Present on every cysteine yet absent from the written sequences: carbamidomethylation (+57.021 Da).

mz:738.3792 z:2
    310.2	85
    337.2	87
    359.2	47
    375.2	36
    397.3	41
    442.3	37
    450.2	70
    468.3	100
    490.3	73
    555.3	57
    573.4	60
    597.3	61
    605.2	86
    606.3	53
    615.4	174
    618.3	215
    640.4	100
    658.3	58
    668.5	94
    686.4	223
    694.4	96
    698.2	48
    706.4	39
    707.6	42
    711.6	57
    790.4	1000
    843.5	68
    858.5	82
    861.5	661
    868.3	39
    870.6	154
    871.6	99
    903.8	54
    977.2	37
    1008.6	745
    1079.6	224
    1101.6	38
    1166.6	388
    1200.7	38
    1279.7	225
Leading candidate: PVISAFAGDQDVTR [firm, 99%]
Monoisotopic mass: 1474.7416 Da
Error: +1.5 ppm
Matched intensity: 80%
Residues the ladder does not order: P1-V2, G8-D9, T13-R14
Peak labels:
- y7, 790.4
- y9, 1008.6
- y8, 861.5
- y11, 1166.6
- y12, 1279.7
- y10, 1079.6
- b7, 686.4
- y5, 618.3
- b6, 615.4
- b5, 468.3
- y12++, 640.4
- b7-H2O, 668.5
- b3, 310.2
- b9, 858.5
- y4, 490.3
- b5-H2O, 450.2
- y8-H2O, 843.5
- b6-H2O, 597.3
- b4, 397.3
- b11, 1101.6
- b12, 1200.7
- y3, 375.2

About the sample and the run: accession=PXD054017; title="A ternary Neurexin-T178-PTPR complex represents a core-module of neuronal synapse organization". The study's record names Mus musculus and Rattus norvegicus. Sample conditions: material: brain membrane fraction; genotype: HA-CBLN1 knock-in; treatment: affinity purification with anti-HA-CBLN1; method: Orbitrap Elite, CID top10. The proteins were cleaved with trypsin. Fragment masses are of low resolution, good to about 0.5 m/z.